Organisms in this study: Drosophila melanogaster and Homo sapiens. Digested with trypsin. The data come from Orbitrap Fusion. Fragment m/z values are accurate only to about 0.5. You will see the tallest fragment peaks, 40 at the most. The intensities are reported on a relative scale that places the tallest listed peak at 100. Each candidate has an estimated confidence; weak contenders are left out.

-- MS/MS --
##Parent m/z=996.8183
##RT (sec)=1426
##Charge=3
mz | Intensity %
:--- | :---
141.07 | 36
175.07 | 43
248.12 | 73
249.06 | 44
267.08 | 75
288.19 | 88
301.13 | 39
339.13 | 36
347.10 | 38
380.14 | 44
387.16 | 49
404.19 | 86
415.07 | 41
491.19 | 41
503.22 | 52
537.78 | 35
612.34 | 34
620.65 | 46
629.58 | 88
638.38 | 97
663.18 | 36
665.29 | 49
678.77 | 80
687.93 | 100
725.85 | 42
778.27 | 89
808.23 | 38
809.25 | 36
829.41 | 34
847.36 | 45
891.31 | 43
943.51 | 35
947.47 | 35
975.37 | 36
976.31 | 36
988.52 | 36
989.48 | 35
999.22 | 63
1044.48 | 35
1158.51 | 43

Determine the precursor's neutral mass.
Applying (m/z − 1.00728) × 3 yields 2987.433 Da.

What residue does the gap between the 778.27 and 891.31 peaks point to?
The step is 113.04; leucine or isoleucine (L/I) has residue mass 113.08 and matches it.

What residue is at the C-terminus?
K = lysine.

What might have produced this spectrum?
EHLEKPIQVSNVFGQDEM(ox)IDC(cam)VGVTK (near certain, 99%)

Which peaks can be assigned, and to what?
248.12: y2, 267.08: b2, 347.10: y3, 380.14: b3, 404.19: y4, 503.22: y5, 537.78: b9^2, 638.38: b11^2, 663.18: y6, 687.93: b12^2, 778.27: y7, 808.23: y14^2, 829.41: b7-H2O or b21^3, 847.36: b7, 891.31: y8, 975.37: b8, 976.31: b17^2

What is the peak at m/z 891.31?
It is y8 at m/z 891.31: the last 8 residues (IDCVGVTK), charge 1+.

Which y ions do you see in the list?
y2, y3, y4, y5, y6, y7, y8 and y14.